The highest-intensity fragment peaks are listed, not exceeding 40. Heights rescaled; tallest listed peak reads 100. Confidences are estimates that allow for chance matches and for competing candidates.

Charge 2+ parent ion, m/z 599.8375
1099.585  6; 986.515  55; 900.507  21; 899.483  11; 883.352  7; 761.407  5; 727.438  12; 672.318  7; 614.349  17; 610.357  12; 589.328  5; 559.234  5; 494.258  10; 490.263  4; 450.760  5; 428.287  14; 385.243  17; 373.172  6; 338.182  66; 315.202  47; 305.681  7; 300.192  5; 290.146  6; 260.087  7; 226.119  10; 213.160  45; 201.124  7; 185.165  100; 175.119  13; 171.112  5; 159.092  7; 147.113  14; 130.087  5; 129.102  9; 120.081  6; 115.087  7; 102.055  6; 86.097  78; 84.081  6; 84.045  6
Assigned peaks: imm K-NH3 at 84.08 | imm L/I at 86.10 | y1-H2O at 129.10 | y1-NH3 at 130.09 | y1 at 147.11 | int LG at 171.11 | a2 at 185.17 | y2-NH3 at 201.12 | b2 at 213.16 | int SGD at 260.09 | b3 at 300.19 | y3 at 315.20 | int LSGD at 373.17 | y4 at 428.29 | y6 at 614.35 | y7 at 727.44 | y9 at 899.48 | y10 at 986.52
Proposed peptides: {"VLSGDLGQ(+0.98)LPAK": 0.98}
Theoretical neutral mass: 1197.6605 Da
Intensity explained: 65%
Backbone bonds with an ion: 7 of 11
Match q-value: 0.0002
Protein match: Phosphoenolpyruvate carboxykinase [GTP], mitochondrial (PCK2, F1MDS3)
Location: 32-43
Precursor neutral mass: 1197.660 Da
Residues whose order the peaks leave open: V1-L2, G4-D5, G7-Q8, P10-A11

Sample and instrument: Source organism: Bos taurus. Conditions of this sample: strain: German Holstein; material: kidney cortex and medulla; medium: total mixed ration, 15% crude protein. The peptides result from digestion with trypsin. What were the spectra measured on? Q Exactive HF.